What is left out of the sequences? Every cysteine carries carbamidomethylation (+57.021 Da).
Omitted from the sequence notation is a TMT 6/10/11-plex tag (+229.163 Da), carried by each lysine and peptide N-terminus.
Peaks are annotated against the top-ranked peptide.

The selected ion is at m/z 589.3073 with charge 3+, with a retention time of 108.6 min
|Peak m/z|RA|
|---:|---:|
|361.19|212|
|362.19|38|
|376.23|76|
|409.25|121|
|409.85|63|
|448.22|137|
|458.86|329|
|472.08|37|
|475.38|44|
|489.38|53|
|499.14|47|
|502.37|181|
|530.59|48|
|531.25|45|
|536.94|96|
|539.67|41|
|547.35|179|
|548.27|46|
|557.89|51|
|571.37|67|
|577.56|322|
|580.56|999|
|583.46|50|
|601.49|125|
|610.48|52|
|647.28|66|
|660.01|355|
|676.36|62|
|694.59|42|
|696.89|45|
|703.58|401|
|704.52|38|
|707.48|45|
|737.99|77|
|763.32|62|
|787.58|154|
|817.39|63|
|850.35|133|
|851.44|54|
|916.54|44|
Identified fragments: y3 = 361.19; y3 M+1 = 362.19; b6++ = 409.25; y4 = 448.22; b7++ = 458.86; y9++ = 475.38; b8++ = 502.37; b3 = 531.25; b9-H2O++ = 536.94; y5 = 547.35; y5 M+1 = 548.27; b10-H2O++ = 601.49; b11++ = 660.01; y6 = 676.36; b12++ = 703.58; y7 = 763.32; b14-H2O++ = 787.58; b6 = 817.39; y8 = 850.35; y8 M+1 = 851.44; b7 = 916.54
Leading candidate: ETASQAVSSEVSSVR
ID confidence: almost certain
Close rivals: -
Mods: only the fixed ones
Formula: C69[13C]4H125N20[15N]O29
Theoretical neutral mass: 1764.9057 Da
Error: -3.2 ppm
Bond coverage: 8 of 14
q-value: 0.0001
Source protein: Protein phosphatase 4, regulatory subunit 2 (Ppp4r2, D4A8H5)
Position in protein: 258-272
Taxon: Rattus norvegicus
Observed mass: 1764.900 Da

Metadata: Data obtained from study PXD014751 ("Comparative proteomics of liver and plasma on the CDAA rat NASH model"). Derived from Rattus norvegicus. Sample conditions: strain: Han Wistar (RjHan:WI); time: 12 weeks on diet; diet: CDAA and CSAA animals mixed in one TMT plex. The proteins were cleaved with trypsin. MS2 spectra: CID, acquired on Orbitrap Fusion Lumos. Low-resolution MS/MS; allow 0.5 m/z on fragment masses.